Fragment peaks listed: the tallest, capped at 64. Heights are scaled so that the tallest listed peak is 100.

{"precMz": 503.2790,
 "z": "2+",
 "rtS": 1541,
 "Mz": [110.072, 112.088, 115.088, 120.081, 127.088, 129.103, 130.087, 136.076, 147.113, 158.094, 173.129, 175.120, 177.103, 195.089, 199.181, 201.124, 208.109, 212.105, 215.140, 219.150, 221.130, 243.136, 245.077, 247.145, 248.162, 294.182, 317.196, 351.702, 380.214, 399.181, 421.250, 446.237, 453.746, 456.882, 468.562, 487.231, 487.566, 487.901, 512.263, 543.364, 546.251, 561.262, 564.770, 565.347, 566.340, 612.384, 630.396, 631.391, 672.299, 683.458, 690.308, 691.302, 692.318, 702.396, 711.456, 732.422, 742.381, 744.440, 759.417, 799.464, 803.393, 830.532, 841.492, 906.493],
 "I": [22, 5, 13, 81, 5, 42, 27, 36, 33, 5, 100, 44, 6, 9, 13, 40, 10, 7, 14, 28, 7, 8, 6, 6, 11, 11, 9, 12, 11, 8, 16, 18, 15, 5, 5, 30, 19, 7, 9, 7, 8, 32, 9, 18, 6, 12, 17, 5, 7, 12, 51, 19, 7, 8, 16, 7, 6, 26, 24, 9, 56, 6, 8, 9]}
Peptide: VFGHGFLTK
Est. probability: 0.98
Mods: none
Elemental formula: C49H72N12O11
Mass error: -0.9 ppm
Intensity explained: 30%
Bonds covered: 5 of 8
Measured neutral mass: 1004.543 Da
Matched peaks: 120.081 -> imm. F; 129.103 -> y1-H2O; 147.113 -> y1; 219.150 -> a2; 130.087 -> y1-NH3; 759.417 -> y7; 110.072 -> imm. H; 453.746 -> y8 2+; 351.702 -> y6 2+; 248.162 -> y2; 380.214 -> y7 2+; 906.493 -> y8; 399.181 -> FGHG internal; 702.396 -> y6; 247.145 -> b2
Apparently also in the isolation window: SLLEDEAAR (2+, m/z 502.26): 175.120 -> y1; 201.124 -> b2; 317.196 -> y3; 446.237 -> y4; 561.262 -> y5; 690.308 -> y6; 803.393 -> y7

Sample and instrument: Proteins were digested with trypsin. For these spectra the fragmentation method was HCD.